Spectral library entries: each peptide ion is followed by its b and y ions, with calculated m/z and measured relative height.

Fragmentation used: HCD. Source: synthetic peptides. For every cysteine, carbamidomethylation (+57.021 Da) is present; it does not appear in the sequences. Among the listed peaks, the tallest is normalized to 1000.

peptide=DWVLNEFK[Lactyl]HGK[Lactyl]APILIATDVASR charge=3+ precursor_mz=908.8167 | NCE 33
(175.119 67) "y1"
(262.151 40) "y2"
(302.114 1000) "b2"
(333.188 61) "y3"
(401.182 355) "b3"
(416.730 2) "y8(2+)"
(432.257 295) "y4"
(473.272 3) "y9(2+)"
(514.266 38) "b4"
(547.283 98) "y5"
(578.340 42) "y11(2+)"
(613.859 6) "y12(2+)"
(628.309 12) "b5"
(648.331 266) "y6"
(719.368 620) "y7"
(749.870 20) "b11(2+)"
(757.352 33) "b6"
(785.388 24) "b12(2+)"
(810.957 122) "y15(2+)"
(832.452 542) "y8"
(833.915 14) "b13(2+)"
(890.457 7) "b14(2+)"
(904.420 8) "b7"
(911.015 40) "y16(2+)"
(945.536 560) "y9"
(946.999 3) "b15(2+)"
(984.549 38) "y17(2+)"
(1049.071 33) "y18(2+)"
(1058.620 96) "y10"
(1089.583 7) "b18(2+)"
(1104.536 17) "b8"
(1106.092 137) "y19(2+)"
(1155.673 758) "y11"
(1162.634 177) "y20(2+)"
(1212.168 88) "y21(2+)"
(1226.710 244) "y12"
(1241.595 36) "b9"
(1298.616 62) "b10"
(1426.826 41) "y13"
(1483.848 172) "y14"
(1498.733 111) "b11"
(1569.770 161) "b12"
(1620.907 68) "y15"
(1779.906 10) "b14"
(1821.023 8) "y16"
(1892.990 5) "b15"

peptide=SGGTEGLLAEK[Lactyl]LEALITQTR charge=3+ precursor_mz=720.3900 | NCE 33
(145.061 48) "b2"
(175.119 215) "y1"
(202.082 38) "b3"
(276.167 149) "y2"
(303.130 50) "b4"
(404.225 228) "y3"
(432.173 46) "b5"
(466.264 26) "y8(2+)"
(489.194 35) "b6"
(505.273 953) "y4"
(558.283 67) "b11(2+)"
(602.278 151) "b7"
(618.357 1000) "y5"
(679.346 53) "b13(2+)"
(715.362 128) "b8"
(731.441 653) "y6"
(786.399 104) "b9"
(802.478 753) "y7"
(915.442 154) "b10"
(931.521 777) "y8"
(1044.605 376) "y9"
(1115.558 167) "b11"
(1228.642 46) "b12"
(1244.721 53) "y10"
(1357.685 27) "b13"
(1373.763 39) "y11"
(1428.722 43) "b14"
(1444.801 22) "y12"

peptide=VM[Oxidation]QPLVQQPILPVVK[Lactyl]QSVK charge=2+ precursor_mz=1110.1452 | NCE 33
(147.113 171) "y1"
(247.111 270) "b2"
(333.213 89) "y3"
(375.170 399) "b3"
(461.272 147) "y4"
(472.222 64) "b4"
(585.307 138) "b5"
(661.388 244) "y5"
(684.375 144) "b6"
(760.456 200) "y6"
(812.433 68) "b7"
(956.578 925) "y8"
(1069.662 265) "y9"
(1279.798 1000) "y11"
(1407.857 108) "y12"
(1535.916 148) "y13"
(1634.984 62) "y14"

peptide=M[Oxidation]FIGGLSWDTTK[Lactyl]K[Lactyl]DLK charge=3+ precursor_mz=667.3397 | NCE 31
(147.113 1000) "y1"
(260.197 539) "y2"
(288.174 21) "y4(2+)"
(295.111 204) "b2"
(375.224 390) "y3"
(388.232 22) "y5(2+)"
(408.195 545) "b3"
(465.217 10) "b4"
(522.238 301) "b5"
(575.340 458) "y4"
(635.322 288) "b6"
(639.832 38) "y9(2+)"
(683.348 37) "y10(2+)"
(713.340 33) "b12(2+)"
(722.354 238) "b7"
(775.456 331) "y5"
(813.398 21) "b13(2+)"
(853.454 58) "y14(2+)"
(876.504 134) "y6"
(977.551 259) "y7"
(1092.578 543) "y8"
(1124.508 46) "b10"
(1278.658 31) "y9"
(1365.690 36) "y10"

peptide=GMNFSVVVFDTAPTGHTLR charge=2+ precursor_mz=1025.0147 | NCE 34
(175.119 1000) "y1"
(189.069 165) "b2"
(303.112 318) "b3"
(450.181 236) "b4"
(781.432 394) "y7"
(852.469 294) "y8"
(953.516 478) "y9"
(1215.612 380) "y11"
(1314.680 480) "y12"

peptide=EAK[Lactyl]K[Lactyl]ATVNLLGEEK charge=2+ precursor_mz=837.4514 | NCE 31
(147.113 117) "y1"
(201.087 53) "b2"
(276.155 219) "y2"
(401.203 908) "b3"
(405.198 54) "y3"
(462.219 533) "y4"
(550.303 2) "b9(2+)"
(575.304 254) "y5"
(601.319 99) "b4"
(637.354 18) "y11(2+)"
(672.356 79) "b5"
(688.388 143) "y6"
(737.412 192) "y12(2+)"
(764.399 5) "b13(2+)"
(773.404 25) "b6"
(802.430 317) "y7"
(872.472 8) "b7"
(901.499 202) "y8"
(986.515 19) "b8"
(1002.547 606) "y9"
(1073.584 1000) "y10"
(1099.599 10) "b9"
(1212.683 9) "b10"
(1273.700 487) "y11"
(1473.816 38) "y12"
(1544.853 3) "y13"

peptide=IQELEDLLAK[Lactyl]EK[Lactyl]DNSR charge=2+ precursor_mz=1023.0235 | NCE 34
(175.119 513) "y1"
(242.150 626) "b2"
(262.151 73) "y2"
(371.193 629) "b3"
(376.194 438) "y3"
(491.221 341) "y4"
(691.337 239) "y5"
(728.346 147) "b6"
(820.380 373) "y6"
(1020.496 636) "y7"
(1091.533 1000) "y8"
(1204.617 647) "y9"
(1317.701 300) "y10"
(1432.728 307) "y11"
(1561.770 291) "y12"
(1674.854 100) "y13"
(1803.897 124) "y14"

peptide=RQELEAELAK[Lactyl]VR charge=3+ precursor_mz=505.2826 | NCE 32
(175.119 377) "y1"
(207.608 10) "b3(2+)"
(273.174 123) "y4(2+)"
(274.187 246) "y2"
(285.167 16) "b2"
(329.716 95) "y5(2+)"
(414.210 248) "b3"
(428.712 48) "b7(2+)"
(474.303 511) "y3"
(494.277 63) "y8(2+)"
(527.294 220) "b4"
(545.341 1000) "y4"
(656.336 426) "b5"
(658.425 414) "y5"
(727.373 239) "b6"
(787.467 146) "y6"
(856.416 740) "b7"
(858.504 81) "y7"
(969.500 109) "b8"
(1040.537 25) "b9"